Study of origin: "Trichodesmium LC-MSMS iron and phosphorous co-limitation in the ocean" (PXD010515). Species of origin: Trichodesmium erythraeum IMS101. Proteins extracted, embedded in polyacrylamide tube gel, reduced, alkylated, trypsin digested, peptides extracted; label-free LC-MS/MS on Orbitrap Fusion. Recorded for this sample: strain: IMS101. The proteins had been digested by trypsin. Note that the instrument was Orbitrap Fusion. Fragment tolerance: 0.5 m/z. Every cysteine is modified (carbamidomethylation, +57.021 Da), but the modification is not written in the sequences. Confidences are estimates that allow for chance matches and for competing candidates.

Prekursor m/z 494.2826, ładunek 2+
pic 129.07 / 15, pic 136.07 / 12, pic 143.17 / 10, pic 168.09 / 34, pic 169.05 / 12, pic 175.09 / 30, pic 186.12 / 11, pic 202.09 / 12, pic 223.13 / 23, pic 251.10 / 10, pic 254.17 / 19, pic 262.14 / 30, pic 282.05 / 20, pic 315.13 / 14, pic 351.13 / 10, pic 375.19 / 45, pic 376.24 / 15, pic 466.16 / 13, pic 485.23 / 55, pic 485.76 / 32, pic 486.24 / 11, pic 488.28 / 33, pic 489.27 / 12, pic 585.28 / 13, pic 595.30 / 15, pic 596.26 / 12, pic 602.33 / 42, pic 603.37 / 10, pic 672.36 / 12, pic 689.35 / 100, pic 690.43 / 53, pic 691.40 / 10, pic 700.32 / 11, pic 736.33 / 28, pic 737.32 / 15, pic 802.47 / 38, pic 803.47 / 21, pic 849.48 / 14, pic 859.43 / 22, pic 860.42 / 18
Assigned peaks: 168.09 = b2-H2O; 175.09 = y1; 186.12 = b2; 262.14 = y2; 282.05 = b3-NH3; 375.19 = y3; 376.24 = y3 13C; 485.23 = prec-H2O++; 488.28 = y4; 489.27 = y4 13C; 585.28 = y5-NH3 or a6; 595.30 = b6-H2O; 602.33 = y5; 603.37 = y5 13C; 672.36 = y6-NH3; 689.35 = y6; 690.43 = y6 13C; 802.47 = y7; 803.47 = y7 13C; 859.43 = y8
Match: QGISNILSR (99%)
Mods: none
Precursor mass error: -0.2 ppm
Matched intensity: 67%
Bonds covered: 8 of 8
Protein's organism: Trichodesmium erythraeum
Residues the ladder does not order: none